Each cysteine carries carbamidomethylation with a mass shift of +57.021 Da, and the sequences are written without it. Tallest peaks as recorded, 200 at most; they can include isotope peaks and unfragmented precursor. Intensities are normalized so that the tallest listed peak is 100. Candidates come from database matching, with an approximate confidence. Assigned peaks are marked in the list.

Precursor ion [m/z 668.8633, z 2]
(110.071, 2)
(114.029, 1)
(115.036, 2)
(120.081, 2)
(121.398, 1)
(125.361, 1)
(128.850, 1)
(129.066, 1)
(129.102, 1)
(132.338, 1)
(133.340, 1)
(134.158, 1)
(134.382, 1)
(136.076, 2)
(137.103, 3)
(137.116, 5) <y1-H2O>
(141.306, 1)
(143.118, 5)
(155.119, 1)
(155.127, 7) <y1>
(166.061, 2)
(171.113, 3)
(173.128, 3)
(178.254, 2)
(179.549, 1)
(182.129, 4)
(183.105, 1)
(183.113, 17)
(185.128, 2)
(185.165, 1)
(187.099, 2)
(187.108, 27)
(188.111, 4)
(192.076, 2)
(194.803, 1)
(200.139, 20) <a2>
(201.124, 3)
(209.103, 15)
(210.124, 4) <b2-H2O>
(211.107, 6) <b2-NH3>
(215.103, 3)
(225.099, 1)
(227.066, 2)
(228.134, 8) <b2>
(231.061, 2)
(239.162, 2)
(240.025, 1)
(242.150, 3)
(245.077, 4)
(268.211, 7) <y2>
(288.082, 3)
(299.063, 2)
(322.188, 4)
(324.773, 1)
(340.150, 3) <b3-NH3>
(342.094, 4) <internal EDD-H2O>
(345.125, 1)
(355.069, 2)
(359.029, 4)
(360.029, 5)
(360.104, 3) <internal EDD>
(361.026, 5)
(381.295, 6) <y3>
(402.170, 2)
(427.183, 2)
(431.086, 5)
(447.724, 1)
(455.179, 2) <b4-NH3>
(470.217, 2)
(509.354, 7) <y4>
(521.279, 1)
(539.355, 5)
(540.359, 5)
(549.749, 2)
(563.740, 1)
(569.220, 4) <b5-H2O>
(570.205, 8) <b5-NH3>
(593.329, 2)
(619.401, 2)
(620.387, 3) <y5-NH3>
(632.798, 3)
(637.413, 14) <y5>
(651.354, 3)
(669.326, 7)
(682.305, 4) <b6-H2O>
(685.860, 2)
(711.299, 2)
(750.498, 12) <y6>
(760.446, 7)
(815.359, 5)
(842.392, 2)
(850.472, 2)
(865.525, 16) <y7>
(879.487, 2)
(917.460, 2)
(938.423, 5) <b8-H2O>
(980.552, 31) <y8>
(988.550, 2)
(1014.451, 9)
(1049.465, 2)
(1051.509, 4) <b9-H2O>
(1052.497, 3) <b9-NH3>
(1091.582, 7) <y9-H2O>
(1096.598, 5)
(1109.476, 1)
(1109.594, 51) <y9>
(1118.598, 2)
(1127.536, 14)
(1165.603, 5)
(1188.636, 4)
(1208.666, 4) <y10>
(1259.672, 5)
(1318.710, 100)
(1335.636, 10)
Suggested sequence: QVEDDIQQLLK[Label:13C(6)15N(2)] [almost certain]
PTMs: a heavy SILAC label on K11 | Theoretical neutral mass: 1335.7125 Da | Explained intensity: 39% | Protein match: 26S proteasome regulatory subunit 7 (PSMC2, P35998) | Organism: Homo sapiens | Residues the ladder does not order: none

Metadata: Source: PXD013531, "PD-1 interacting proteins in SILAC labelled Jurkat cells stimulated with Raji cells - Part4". The sample originates from Homo sapiens. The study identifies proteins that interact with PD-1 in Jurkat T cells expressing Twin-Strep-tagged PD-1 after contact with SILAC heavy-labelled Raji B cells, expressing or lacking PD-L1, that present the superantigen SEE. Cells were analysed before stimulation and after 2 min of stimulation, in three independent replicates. The sample: strain: Jurkat T cells with heavy-labelled Raji B cells; material: PD-1-OST affinity-purified complexes from cell lysate; extract: Strep-Tactin affinity purification. The protein sample was treated with trypsin for digestion. MS/MS acquired on Orbitrap Fusion Lumos. Fragment m/z values are singly charged equivalents where a charge could be assigned, and as recorded otherwise.